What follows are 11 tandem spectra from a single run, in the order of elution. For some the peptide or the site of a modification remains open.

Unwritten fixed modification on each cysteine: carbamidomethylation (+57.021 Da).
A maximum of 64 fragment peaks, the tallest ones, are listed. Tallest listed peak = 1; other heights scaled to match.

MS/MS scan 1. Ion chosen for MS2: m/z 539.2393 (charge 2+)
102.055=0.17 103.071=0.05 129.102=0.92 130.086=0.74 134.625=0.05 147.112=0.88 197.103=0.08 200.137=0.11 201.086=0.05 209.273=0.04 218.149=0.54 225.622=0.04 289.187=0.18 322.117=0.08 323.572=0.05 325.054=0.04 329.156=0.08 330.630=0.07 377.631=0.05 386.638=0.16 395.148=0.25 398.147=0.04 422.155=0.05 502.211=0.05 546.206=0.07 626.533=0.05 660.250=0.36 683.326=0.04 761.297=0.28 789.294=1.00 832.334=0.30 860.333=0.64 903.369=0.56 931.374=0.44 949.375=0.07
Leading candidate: GRDCGNEAAK
Match confidence: 99%
Peaks accounted for:
- 102.055: imm. E
- 129.102: y(1)-H2O
- 130.086: y(1)-NH3
- 147.112: y(1)
- 197.103: b(2)-NH3
- 200.137: y(2)-H2O
- 201.086: int. EA
- 218.149: y(2)
- 289.187: y(3)
- 322.117: b(6)-NH3^2+
- 329.156: b(3)
- 330.630: b(6)^2+
- 386.638: b(7)-NH3^2+
- 395.148: b(7)^2+
- 422.155: b(8)-NH3^2+
- 502.211: y(9)-NH3^2+
- 546.206: b(5)
- 660.250: b(6)
- 761.297: a(7)
- 789.294: b(7)
- 832.334: a(8)
- 860.333: b(8)
- 903.369: a(9)
- 931.374: b(9)

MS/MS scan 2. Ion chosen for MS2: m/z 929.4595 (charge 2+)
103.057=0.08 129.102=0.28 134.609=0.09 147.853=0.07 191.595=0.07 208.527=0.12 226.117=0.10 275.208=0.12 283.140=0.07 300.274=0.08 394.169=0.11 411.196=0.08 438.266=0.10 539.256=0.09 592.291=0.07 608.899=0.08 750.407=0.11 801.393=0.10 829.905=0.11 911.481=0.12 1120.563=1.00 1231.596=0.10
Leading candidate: AQGPQQQPGSEGPSYAKK
Match confidence: 90%
Peaks accounted for:
- 129.102: y(1)-H2O
- 226.117: int. PQ
- 275.208: y(2)
- 283.140: int. QGP
- 411.196: int. QGPQ
- 592.291: b(6)-H2O
- 750.407: y(7)
- 801.393: y(15)^2+
- 829.905: y(16)^2+
- 1120.563: y(11)
- 1231.596: y(12)-NH3

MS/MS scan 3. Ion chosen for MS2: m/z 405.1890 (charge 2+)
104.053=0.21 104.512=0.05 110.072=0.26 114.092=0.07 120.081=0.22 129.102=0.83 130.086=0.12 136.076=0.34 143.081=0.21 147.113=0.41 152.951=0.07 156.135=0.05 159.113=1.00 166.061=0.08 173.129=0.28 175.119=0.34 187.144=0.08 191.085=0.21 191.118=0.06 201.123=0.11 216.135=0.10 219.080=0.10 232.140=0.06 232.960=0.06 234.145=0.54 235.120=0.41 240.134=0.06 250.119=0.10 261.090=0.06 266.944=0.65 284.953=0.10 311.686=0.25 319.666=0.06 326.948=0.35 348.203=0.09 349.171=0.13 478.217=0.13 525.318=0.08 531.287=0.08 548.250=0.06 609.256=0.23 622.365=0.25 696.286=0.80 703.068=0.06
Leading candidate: LSMEDSK
Match confidence: 99%
Peaks accounted for:
- 104.053: imm. M
- 129.102: y(1)-H2O
- 130.086: y(1)-NH3
- 147.113: y(1)
- 173.129: a(2)
- 201.123: b(2)
- 216.135: y(2)-H2O
- 234.145: y(2)
- 349.171: y(3)
- 478.217: y(4)
- 609.256: y(5)
- 696.286: y(6)

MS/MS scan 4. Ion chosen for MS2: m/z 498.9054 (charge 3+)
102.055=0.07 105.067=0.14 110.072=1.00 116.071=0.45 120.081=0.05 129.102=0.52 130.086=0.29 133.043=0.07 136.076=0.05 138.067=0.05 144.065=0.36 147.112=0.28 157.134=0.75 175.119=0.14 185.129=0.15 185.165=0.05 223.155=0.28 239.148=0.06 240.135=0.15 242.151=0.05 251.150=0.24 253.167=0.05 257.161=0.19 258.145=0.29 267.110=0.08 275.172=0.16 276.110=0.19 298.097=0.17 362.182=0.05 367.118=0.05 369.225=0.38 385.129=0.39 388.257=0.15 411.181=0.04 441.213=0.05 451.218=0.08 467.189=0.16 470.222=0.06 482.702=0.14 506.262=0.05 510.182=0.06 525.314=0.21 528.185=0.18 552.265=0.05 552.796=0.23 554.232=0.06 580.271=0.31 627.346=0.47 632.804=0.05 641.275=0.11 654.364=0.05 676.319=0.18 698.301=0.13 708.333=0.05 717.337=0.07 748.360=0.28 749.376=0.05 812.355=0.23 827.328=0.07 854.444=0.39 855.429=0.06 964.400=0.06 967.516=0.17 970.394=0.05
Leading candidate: [Acetyl]-TSCHIAEEHIQK
Match confidence: 99%
Peaks accounted for:
- 102.055: imm. E
- 110.072: imm. H
- 116.071: a(1)
- 129.102: y(1)-H2O
- 130.086: y(1)-NH3
- 133.043: imm. C(cam)
- 144.065: b(1)
- 147.112: y(1)
- 157.134: int. IA-CO
- 185.129: int. IA
- 223.155: int. HI-CO
- 242.151: int. IQ
- 251.150: int. HI
- 257.161: y(2)-H2O
- 258.145: y(2)-NH3
- 267.110: int. EH
- 275.172: y(2)
- 298.097: int. CH
- 367.118: int. SCH-H2O
- 385.129: int. SCH
- 388.257: y(3)
- 411.181: int. CHI
- 451.218: y(11)^3+
- 467.189: int. AEEH
- 510.182: b(4)-H2O
- 525.314: y(4)
- 528.185: b(4)
- 552.796: y(9)^2+
- 554.232: b(9)^2+
- 632.804: y(10)^2+
- 641.275: b(5)
- 654.364: y(5)
- 676.319: y(11)^2+
- 854.444: y(7)
- 967.516: y(8)
- 970.394: b(8)

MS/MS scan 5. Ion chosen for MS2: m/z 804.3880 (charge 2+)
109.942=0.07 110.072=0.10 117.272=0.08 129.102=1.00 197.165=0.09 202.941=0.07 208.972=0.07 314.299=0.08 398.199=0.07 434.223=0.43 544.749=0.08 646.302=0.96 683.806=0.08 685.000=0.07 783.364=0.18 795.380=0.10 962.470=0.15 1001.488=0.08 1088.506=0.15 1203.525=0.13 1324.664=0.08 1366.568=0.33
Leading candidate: KLYDSAFHPDTGEK
Match confidence: 99%
Peaks accounted for:
- 110.072: imm. H
- 129.102: y(1)-H2O
- 434.223: y(4)
- 544.749: y(10)^2+
- 646.302: y(6)
- 683.806: y(12)^2+
- 783.364: y(7)
- 795.380: precursor-H2O^2+
- 962.470: b(8)
- 1001.488: y(9)
- 1088.506: y(10)
- 1203.525: y(11)
- 1366.568: y(12)

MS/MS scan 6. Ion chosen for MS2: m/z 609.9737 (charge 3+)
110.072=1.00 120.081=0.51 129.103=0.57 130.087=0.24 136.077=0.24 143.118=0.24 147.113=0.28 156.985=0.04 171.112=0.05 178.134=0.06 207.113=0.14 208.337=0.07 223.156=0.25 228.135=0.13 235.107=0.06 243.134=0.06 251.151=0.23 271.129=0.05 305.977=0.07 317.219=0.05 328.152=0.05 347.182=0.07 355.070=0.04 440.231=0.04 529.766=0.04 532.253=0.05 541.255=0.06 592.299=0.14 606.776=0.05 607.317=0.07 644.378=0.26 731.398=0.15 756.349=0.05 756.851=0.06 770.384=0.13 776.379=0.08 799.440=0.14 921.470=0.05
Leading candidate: HLNLEYHSSMIADAVK
Match confidence: 99%
Peaks accounted for:
- 110.072: imm. H
- 129.103: y(1)-H2O
- 130.087: y(1)-NH3
- 136.077: imm. Y
- 143.118: int. AV-CO
- 147.113: y(1)
- 171.112: int. AV
- 223.156: a(2)
- 228.135: int. LN
- 243.134: int. LE
- 251.151: b(2)
- 317.219: y(3)
- 347.182: b(3)-H2O
- 529.766: y(10)^2+
- 532.253: b(9)-H2O^2+
- 541.255: b(9)^2+
- 606.776: b(10)^2+
- 607.317: b(5)
- 756.349: b(13)^2+
- 756.851: b(13)^2+ isotope
- 770.384: b(6)
- 921.470: y(9)

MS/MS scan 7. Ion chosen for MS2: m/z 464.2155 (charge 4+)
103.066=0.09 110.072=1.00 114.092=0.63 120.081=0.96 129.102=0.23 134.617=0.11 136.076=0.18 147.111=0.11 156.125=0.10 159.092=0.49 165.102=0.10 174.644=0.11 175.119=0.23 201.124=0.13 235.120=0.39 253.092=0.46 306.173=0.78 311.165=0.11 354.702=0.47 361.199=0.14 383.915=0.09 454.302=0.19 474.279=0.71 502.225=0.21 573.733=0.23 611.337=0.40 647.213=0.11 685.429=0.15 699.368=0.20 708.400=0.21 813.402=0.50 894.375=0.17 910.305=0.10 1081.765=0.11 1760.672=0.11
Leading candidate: DSDRFSWHDPHLWR
Match confidence: 90%
Peaks accounted for:
- 110.072: imm. H
- 120.081: imm. F
- 159.092: imm. W
- 175.119: y(1)
- 235.120: int. PH
- 253.092: int. HD
- 306.173: y(4)^2+
- 354.702: y(5)^2+
- 361.199: y(2)
- 474.279: y(3)
- 573.733: b(9)^2+
- 611.337: y(4)
- 708.400: y(5)
- 894.375: b(7)

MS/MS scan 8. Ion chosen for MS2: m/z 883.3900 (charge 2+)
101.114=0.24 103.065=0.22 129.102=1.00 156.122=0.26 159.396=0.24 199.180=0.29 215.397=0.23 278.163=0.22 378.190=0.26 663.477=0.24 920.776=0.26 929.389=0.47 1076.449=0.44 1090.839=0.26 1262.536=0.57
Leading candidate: KIM[Oxidation]DWFGYYGGPCR
Match confidence: 60%
Peaks accounted for:
- 929.389: y(8)
- 1076.449: y(9)
- 1262.536: y(10)

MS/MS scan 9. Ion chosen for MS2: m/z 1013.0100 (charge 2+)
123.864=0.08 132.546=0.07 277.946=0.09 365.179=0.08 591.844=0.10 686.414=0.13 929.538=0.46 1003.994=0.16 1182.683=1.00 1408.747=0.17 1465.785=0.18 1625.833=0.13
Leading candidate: QAAECGPEPGVSGVGELIVR
Match confidence: 90%
Peaks accounted for:
- 591.844: y(12)^2+
- 686.414: y(6)
- 929.538: y(9)
- 1003.994: precursor-H2O^2+
- 1182.683: y(12)
- 1465.785: y(15)
- 1625.833: y(16)

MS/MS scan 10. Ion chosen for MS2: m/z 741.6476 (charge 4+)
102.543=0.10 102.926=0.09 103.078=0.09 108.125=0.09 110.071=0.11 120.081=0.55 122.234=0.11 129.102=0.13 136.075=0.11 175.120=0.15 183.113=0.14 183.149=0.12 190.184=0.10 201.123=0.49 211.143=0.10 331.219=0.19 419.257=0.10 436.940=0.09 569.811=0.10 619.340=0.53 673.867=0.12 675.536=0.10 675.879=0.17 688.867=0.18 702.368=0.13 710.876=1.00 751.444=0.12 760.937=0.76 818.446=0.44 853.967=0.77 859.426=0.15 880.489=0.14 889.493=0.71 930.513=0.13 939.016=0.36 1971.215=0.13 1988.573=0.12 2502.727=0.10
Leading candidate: EVPISNGSGFVVAADGLIVTNAHVVADRR
Match confidence: 90%
Peaks accounted for:
- 110.071: imm. H
- 120.081: imm. F
- 175.120: y(1)
- 183.149: int. PI-CO
- 201.123: a(2)
- 211.143: int. PI
- 331.219: y(2)
- 569.811: y(10)^2+
- 619.340: y(11)^2+
- 675.879: y(12)^2+
- 760.937: y(14)^2+
- 818.446: y(15)^2+
- 853.967: y(16)^2+
- 880.489: y(17)-H2O^2+
- 889.493: y(17)^2+
- 930.513: y(18)-NH3^2+
- 939.016: y(18)^2+

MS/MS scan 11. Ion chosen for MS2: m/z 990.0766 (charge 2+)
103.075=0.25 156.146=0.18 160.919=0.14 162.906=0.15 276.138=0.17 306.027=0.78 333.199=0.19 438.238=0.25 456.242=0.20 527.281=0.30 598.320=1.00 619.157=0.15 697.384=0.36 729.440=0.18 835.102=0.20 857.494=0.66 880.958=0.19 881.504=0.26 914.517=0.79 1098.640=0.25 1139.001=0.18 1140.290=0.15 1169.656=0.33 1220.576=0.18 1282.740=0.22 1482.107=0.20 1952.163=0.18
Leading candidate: [Acetyl]-AVATAAAVLAALGGALWLAAR
Match confidence: 90%
Peaks accounted for:
- 438.238: b(5)-H2O
- 456.242: b(5)
- 527.281: b(6)
- 598.320: b(7)
- 697.384: b(8)
- 729.440: y(6)
- 857.494: y(8)
- 881.504: b(10)
- 914.517: y(9)
- 1098.640: y(11)
- 1169.656: y(12)
- 1282.740: y(13)

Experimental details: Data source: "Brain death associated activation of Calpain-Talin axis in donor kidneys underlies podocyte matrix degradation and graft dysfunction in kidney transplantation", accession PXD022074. The biological material was derived from Homo sapiens. Proteins were digested with trypsin. The data come from Q Exactive HF.